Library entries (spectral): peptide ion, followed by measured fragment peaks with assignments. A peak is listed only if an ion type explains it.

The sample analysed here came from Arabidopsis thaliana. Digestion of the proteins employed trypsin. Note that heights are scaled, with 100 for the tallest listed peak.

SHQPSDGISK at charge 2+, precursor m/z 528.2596
m/z 147.112 I 10 [y1]
m/z 171.112 I 2 [internal-GI]
m/z 207.087 I 4 [b2-H2O]
m/z 225.098 I 100 [b2]
m/z 234.145 I 17 [y2]
m/z 260.087 I 3 [internal-SDG]
m/z 266.125 I 2 [internal-HQ]
m/z 300.117 I 3 [internal-PSD]
m/z 335.143 I 5 [b3-H2O]
m/z 336.129 I 2 [b3-NH3]
m/z 353.155 I 37 [b3]
m/z 357.141 I 9 [internal-PSDG]
m/z 404.248 I 15 [y4]
m/z 470.225 I 5 [internal-PSDGI]
m/z 484.744 I 5 [y9++]
m/z 519.275 I 3 [y5]
m/z 606.308 I 4 [y6]
m/z 685.345 I 3 [y7-H2O]
m/z 703.361 I 72 [y7]
m/z 813.405 I 18 [y8-H2O]
m/z 814.397 I 34 [y8-NH3]
m/z 831.421 I 14 [y8]
Confidence: confident

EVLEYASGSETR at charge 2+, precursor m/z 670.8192
m/z 175.119 I 3 [y1]
m/z 201.124 I 38 [a2]
m/z 211.107 I 6 [b2-H2O]
m/z 215.139 I 8 [internal-LE-CO]
m/z 229.119 I 31 [b2]
m/z 243.137 I 28 [internal-LE]
m/z 276.167 I 11 [y2]
m/z 324.193 I 12 [b3-H2O]
m/z 342.202 I 12 [b3]
m/z 453.234 I 8 [b4-H2O]
m/z 471.246 I 7 [b4]
m/z 492.244 I 6 [y4]
m/z 549.265 I 21 [y5]
m/z 636.296 I 50 [y6]
m/z 707.332 I 83 [y7]
m/z 870.396 I 100 [y8]
m/z 981.427 I 7 [y9-H2O]
m/z 999.436 I 61 [y9]
m/z 1112.515 I 50 [y10]
Confidence: confident

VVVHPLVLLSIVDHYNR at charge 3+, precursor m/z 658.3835
m/z 171.149 I 21 [a2]
m/z 173.128 I 3 [internal-LS-CO]
m/z 175.118 I 7 [y1]
m/z 183.148 I 18 [internal-PL-CO]
m/z 199.143 I 22 [b2]
m/z 201.123 I 5 [internal-LS]
m/z 209.139 I 10 [internal-VH-CO]
m/z 211.143 I 26 [internal-PL]
m/z 235.118 I 7 [internal-HP]
m/z 237.134 I 21 [internal-VH]
m/z 289.161 I 5 [y2]
m/z 295.144 I 10 [y4++]
m/z 301.128 I 5 [internal-HY]
m/z 310.211 I 29 [internal-PLV]
m/z 336.202 I 3 [internal-VVH]
m/z 352.658 I 8 [y5++]
m/z 402.193 I 10 [y6++]
m/z 407.276 I 19 [a4]
m/z 423.296 I 17 [internal-PLVL]
m/z 435.270 I 28 [b4]
m/z 447.271 I 7 [internal-VHPL]
m/z 452.223 I 19 [y3]
m/z 458.735 I 3 [y7++]
m/z 502.249 I 8 [y8++]
m/z 520.336 I 3 [b10-H2O++]
m/z 536.376 I 6 [internal-PLVLL]
m/z 572.258 I 3 [y4-NH3]
m/z 589.282 I 77 [y4]
m/z 645.406 I 10 [b6]
m/z 664.865 I 9 [y11++]
m/z 704.308 I 61 [y5]
m/z 716.478 I 3 [a7]
m/z 744.475 I 39 [b7]
m/z 760.934 I 4 [y13-H2O++]
m/z 769.936 I 66 [y13++]
m/z 803.378 I 72 [y6]
m/z 829.458 I 13 [y14-H2O++]
m/z 838.466 I 13 [y14++]
m/z 857.556 I 41 [b8]
m/z 916.461 I 25 [y7]
m/z 970.645 I 14 [b9]
m/z 1003.499 I 100 [y8]
m/z 1039.666 I 25 [b10-H2O]
m/z 1057.672 I 17 [b10]
m/z 1116.574 I 42 [y9]
m/z 1229.657 I 31 [y10]
m/z 1328.726 I 19 [y11]
m/z 1441.812 I 6 [y12]
m/z 1538.869 I 19 [y13]
Confidence: confident

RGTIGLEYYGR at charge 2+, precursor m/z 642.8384
m/z 157.107 I 5 [y1-H2O]
m/z 158.092 I 11 [y1-NH3]
m/z 175.118 I 11 [y1]
m/z 197.101 I 2 [b2-NH3]
m/z 215.114 I 5 [y2-NH3]
m/z 232.141 I 3 [y2]
m/z 378.176 I 13 [y3-NH3]
m/z 467.280 I 3 [b5-H2O]
m/z 485.285 I 4 [b5]
m/z 558.265 I 20 [y4]
m/z 634.323 I 100 [precursor-NH3++]
m/z 699.408 I 5 [a7]
m/z 710.383 I 7 [b7-NH3]
m/z 727.406 I 45 [b7]
m/z 857.414 I 11 [y7]
m/z 890.469 I 16 [b8]
m/z 970.499 I 4 [y8]
m/z 1025.534 I 10 [a9]
m/z 1053.528 I 5 [b9]
m/z 1128.560 I 41 [y10]
Confidence: confident

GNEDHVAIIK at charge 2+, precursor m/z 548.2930
m/z 147.112 I 51 [y1]
m/z 155.045 I 9 [b2-NH3]
m/z 172.071 I 24 [b2]
m/z 253.093 I 7 [internal-DH]
m/z 260.196 I 39 [y2]
m/z 284.087 I 8 [b3-NH3]
m/z 444.314 I 24 [y4]
m/z 453.756 I 11 [y8-H2O++]
m/z 543.383 I 13 [y5]
m/z 553.199 I 31 [b5]
m/z 624.276 I 27 [a6]
m/z 635.244 I 11 [b6-NH3]
m/z 652.267 I 32 [b6]
m/z 680.437 I 12 [y6]
m/z 723.303 I 100 [b7]
m/z 795.463 I 10 [y7]
m/z 836.392 I 97 [b8]
m/z 949.467 I 12 [b9]
Confidence: confident

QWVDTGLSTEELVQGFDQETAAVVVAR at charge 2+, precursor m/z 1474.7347
m/z 175.119 I 17 [y1]
m/z 217.081 I 3 [internal-DT]
m/z 246.155 I 12 [y2]
m/z 287.148 I 3 [a2]
m/z 315.141 I 9 [b2]
m/z 345.224 I 21 [y3]
m/z 414.210 I 10 [b3]
m/z 444.293 I 21 [y4]
m/z 511.225 I 5 [b4-H2O]
m/z 543.357 I 13 [y5]
m/z 614.398 I 11 [y6]
m/z 670.281 I 14 [b6-NH3]
m/z 685.429 I 12 [y7]
m/z 783.364 I 14 [b7-NH3]
m/z 786.478 I 14 [y8]
m/z 800.388 I 6 [b7]
m/z 870.399 I 4 [b8-NH3]
m/z 915.519 I 4 [y9]
m/z 1043.583 I 38 [y10]
m/z 1158.606 I 22 [y11]
m/z 1246.563 I 5 [b11]
m/z 1305.675 I 13 [y12]
m/z 1362.699 I 100 [y13]
m/z 1465.732 I 63 [precursor-H2O++]
m/z 1472.733 I 39 [y14-H2O]
m/z 1490.752 I 90 [y14]
m/z 1589.817 I 65 [y15]
m/z 1702.916 I 35 [y16]
m/z 2062.026 I 26 [y19]
m/z 2149.062 I 68 [y20]
m/z 2319.172 I 26 [y22]
Confidence: confident